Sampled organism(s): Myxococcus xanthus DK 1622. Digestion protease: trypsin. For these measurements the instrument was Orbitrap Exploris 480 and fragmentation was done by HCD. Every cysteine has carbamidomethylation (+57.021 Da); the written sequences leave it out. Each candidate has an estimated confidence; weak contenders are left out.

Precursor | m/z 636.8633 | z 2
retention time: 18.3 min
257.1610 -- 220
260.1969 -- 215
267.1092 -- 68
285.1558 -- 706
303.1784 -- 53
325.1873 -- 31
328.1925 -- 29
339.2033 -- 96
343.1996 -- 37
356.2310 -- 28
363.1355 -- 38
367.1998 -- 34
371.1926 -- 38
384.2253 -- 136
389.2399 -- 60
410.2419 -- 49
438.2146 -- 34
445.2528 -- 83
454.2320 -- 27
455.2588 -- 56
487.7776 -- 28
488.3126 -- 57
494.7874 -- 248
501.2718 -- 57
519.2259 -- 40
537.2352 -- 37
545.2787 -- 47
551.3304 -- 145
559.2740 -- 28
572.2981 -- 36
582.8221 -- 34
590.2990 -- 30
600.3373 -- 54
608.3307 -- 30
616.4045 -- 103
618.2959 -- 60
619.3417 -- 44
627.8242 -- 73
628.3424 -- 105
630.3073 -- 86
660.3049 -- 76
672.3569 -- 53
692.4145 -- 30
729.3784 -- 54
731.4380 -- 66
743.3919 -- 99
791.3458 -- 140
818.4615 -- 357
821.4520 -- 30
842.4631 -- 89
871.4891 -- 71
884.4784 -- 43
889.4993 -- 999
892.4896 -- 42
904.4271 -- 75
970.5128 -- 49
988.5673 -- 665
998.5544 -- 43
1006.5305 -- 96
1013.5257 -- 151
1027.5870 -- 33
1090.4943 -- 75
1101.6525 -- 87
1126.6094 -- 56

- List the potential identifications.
  * GNIVASDKVELK [confident, 99%]

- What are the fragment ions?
  260.1969 (y2); 389.2399 (y3); 488.3126 (y4); 616.4045 (y5); 818.4615 (y7); 889.4993 (y8); 445.2528 (y8^2); 988.5673 (y9); 494.7874 (y9^2); 1101.6525 (y10); 551.3304 (y10^2); 285.1558 (b3); 384.2253 (b4); 455.2588 (b5); 884.4784 (b9); 1013.5257 (b10); 1126.6094 (b11); 871.4891 (y8-18); 367.1998 (b4-17); 257.1610 (a3); 356.2310 (a4); 628.3424 (precursor-17^2); 343.1996 (internal DKV)

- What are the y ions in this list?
  y2, y3, y4, y5, y7, y8, y9 and y10.

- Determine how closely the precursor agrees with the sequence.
  The calculated m/z comes out at 636.8615, for an error of +2.8 ppm.